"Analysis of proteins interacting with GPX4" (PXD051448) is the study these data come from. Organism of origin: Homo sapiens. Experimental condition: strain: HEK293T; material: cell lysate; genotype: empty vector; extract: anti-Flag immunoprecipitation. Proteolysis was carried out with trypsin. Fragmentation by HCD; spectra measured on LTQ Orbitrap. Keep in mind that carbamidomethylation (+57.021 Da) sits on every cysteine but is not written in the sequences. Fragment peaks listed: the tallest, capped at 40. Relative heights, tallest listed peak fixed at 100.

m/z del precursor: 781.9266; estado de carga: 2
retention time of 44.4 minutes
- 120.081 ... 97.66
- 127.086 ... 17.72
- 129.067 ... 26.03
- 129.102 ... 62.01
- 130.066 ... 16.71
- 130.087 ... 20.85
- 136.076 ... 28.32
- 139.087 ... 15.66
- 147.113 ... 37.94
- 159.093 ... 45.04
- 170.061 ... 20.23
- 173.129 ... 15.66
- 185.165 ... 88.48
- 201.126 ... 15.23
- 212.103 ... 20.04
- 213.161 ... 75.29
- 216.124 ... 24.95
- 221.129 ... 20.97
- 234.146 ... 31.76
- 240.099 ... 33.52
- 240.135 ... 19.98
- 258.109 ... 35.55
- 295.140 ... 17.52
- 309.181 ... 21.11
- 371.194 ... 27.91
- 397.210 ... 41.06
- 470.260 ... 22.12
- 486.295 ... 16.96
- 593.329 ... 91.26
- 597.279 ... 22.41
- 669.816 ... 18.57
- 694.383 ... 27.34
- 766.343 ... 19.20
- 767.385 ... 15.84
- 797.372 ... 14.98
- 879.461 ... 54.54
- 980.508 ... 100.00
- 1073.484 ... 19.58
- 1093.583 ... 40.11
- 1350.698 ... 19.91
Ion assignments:
mz,ion
147.113,y1
234.146,y2
593.329,y5
694.383,y6
879.461,y8
980.508,y9
1093.583,y10
1350.698,y12
213.161,b2
470.260,b4
129.102,y1-H2O
130.087,y1-NH3
185.165,a2
240.099,int EQ-H2O
258.109,int EQ
371.194,int LEQ
120.081,F immonium
Peptide call: VLEQLTGQTP[Oxidation]VFSK - 45% or other - 55%
Measured neutral mass: 1561.839 Da